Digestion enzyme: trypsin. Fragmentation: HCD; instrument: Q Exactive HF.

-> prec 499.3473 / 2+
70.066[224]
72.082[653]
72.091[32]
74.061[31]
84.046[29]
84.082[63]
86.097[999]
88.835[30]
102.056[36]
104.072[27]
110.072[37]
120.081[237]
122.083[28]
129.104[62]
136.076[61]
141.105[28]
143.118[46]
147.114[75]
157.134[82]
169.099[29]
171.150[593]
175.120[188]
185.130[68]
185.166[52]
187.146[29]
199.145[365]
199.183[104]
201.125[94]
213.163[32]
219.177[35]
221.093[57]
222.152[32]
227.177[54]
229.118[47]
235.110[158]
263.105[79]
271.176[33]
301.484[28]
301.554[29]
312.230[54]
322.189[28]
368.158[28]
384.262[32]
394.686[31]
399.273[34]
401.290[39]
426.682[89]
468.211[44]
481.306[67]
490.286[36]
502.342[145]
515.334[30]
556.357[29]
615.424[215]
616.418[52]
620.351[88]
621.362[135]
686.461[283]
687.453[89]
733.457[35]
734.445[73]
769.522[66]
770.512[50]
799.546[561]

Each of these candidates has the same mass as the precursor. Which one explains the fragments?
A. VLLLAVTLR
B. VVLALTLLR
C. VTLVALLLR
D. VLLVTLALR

Candidate B, VVLALTLLR. Matched ions (b and y): 2 for A, 8 for B, 3 for C and 2 for D.

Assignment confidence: confident
Identified fragments: immonium L/I 86.097; immonium V 72.082; a2+ 171.150; y7+ 799.546; b2+ 199.145; y6+ 686.461; y5+ 615.424; y1+ 175.120; y4+ 502.342; int(LL-CO) 199.183; int(LA-CO) 157.134; int(LA) 185.130; b3+ 312.230; int(LL) 227.177; int(VL-CO) 185.166; y3+ 401.290; y2-NH3+ 271.176; int(VL) 213.163; y3-NH3+ 384.262; immonium T 74.061